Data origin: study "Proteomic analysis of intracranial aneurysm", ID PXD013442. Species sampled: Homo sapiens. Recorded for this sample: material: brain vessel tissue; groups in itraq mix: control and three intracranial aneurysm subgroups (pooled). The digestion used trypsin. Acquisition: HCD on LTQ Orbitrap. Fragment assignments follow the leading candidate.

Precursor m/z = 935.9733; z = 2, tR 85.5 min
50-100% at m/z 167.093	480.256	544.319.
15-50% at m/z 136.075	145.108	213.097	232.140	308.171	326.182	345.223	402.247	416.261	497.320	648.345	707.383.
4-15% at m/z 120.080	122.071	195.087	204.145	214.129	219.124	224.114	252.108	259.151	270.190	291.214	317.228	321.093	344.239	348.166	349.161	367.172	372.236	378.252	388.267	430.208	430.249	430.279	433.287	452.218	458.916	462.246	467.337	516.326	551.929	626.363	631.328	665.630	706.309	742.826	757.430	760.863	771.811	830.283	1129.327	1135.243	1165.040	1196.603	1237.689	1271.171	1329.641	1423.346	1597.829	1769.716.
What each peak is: 480.26 [y4] | 544.32 [b4] | 416.26 [b3] | 707.38 [b5] | 326.18 [y2] | 648.35 [y6] | 232.14 [b1] | 145.11 [tag ion] | 136.08 [immonium Y] | 345.22 [b2] | 308.17 [y2-H2O] | 462.25 [y4-H2O] | 204.15 [a1] | 388.27 [a3] | 349.16 [internal PGH[Carbamidomethyl]] | 516.33 [a4] | 317.23 [a2]
Suggested sequence: [iTRAQ4plex]-SIAQYWLGC[Carbamidomethyl]PAPGH[Carbamidomethyl]L
Match confidence: 0.75
Could also be: none